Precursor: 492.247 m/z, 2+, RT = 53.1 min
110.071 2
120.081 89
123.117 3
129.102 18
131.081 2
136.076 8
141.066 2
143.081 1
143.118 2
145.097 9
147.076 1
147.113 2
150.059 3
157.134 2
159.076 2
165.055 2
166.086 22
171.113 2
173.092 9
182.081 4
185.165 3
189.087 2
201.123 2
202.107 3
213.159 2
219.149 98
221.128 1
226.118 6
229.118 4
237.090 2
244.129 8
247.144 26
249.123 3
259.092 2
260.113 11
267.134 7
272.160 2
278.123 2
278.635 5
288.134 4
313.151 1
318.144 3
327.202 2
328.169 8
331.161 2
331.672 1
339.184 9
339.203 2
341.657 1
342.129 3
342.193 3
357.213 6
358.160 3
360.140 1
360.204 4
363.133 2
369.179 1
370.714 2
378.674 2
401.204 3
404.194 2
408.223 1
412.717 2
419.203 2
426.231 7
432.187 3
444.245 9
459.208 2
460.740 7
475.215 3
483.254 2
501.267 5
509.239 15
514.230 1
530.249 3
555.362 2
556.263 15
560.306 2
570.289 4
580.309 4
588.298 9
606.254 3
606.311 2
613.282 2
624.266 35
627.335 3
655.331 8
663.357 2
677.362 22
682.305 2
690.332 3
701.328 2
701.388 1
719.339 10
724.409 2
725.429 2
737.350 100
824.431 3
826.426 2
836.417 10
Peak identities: {"y7+": 737.35, "a2+": 219.15, "F immonium": 120.08, "y6+": 624.27, "b2+": 247.14, "y5+": 509.24, "y7-H2O+": 719.34, "y8+": 836.42, "internal IDKS": 444.25, "internal DK": 244.13, "internal IDK": 357.21, "internal ID": 229.12, "internal VI-CO": 185.17, "y1+": 150.06, "y6-H2O+": 606.25, "y2+": 237.09, "internal ID-CO": 201.12, "y4-H2O+": 363.13, "internal DKS": 331.16, "internal VI": 213.16, "y7++": 369.18, "internal DKS-H2O": 313.15}
Leading candidate: FVIDKSGSM (0.99)
Molecular formula: C43H70N10O14S
Calculated monoisotopic mass: 982.4794 Da
Backbone bonds with an ion: 6 of 8
Measured neutral mass: 982.479 Da

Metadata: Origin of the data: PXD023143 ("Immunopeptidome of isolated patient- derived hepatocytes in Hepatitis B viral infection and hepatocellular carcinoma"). Sample species: Homo sapiens. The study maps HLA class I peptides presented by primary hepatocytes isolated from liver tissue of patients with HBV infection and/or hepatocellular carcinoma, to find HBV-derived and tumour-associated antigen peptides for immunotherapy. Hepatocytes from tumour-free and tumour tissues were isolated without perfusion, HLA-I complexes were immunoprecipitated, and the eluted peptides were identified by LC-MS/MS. Recorded for this sample: extract: HLA-I bound peptides (immunoprecipitation). Sample preparation did not include digestion with a protease. The spectra come from Orbitrap Fusion Lumos, and fragmentation was by HCD.